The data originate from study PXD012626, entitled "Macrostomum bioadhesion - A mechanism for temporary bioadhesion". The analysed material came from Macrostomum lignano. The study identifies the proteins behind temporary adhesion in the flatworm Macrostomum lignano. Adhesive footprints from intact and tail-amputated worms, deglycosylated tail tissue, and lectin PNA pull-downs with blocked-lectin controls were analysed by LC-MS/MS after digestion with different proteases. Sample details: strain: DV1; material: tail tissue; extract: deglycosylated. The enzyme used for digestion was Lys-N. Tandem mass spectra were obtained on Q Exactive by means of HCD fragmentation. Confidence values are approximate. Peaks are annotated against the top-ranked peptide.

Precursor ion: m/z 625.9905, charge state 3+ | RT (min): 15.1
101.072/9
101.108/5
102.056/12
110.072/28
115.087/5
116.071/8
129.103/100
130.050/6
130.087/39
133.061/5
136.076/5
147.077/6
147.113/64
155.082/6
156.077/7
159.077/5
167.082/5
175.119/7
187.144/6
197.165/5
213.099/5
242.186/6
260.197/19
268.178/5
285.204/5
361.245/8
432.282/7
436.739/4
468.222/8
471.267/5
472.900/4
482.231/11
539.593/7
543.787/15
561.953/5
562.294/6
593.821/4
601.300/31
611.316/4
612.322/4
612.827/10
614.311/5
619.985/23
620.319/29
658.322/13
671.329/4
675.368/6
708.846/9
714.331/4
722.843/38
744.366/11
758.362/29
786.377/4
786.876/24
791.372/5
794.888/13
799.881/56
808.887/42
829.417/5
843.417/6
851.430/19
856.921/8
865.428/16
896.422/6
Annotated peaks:
y1	147.113
y2	260.197
y3	361.245
y4	432.282
y6	675.368
b2	285.204
b4	471.267
b8²⁺	436.739
b10²⁺	543.787
b11²⁺	601.300
b12²⁺	658.322
b13²⁺	722.843
b14²⁺	758.362
b15²⁺	808.887
b16²⁺	865.428
y1-H2O	129.103
y1-NH3	130.087
y2-H2O	242.186
b2-NH3	268.178
b13-NH3²⁺	714.331
b15-H2O²⁺	799.881
b16-NH3²⁺	856.921
a1	101.108
prec-H2O³⁺	619.985
prec-NH3³⁺	620.319
Imm-E	102.056
Peptide matches: {"KRGETSGRVDDNEATIK": "99%"}
Chemical formula: C75H130N26O30
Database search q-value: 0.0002
Stretches of unproven order: K1-R2, G3-E4, T5-R8, V9-D10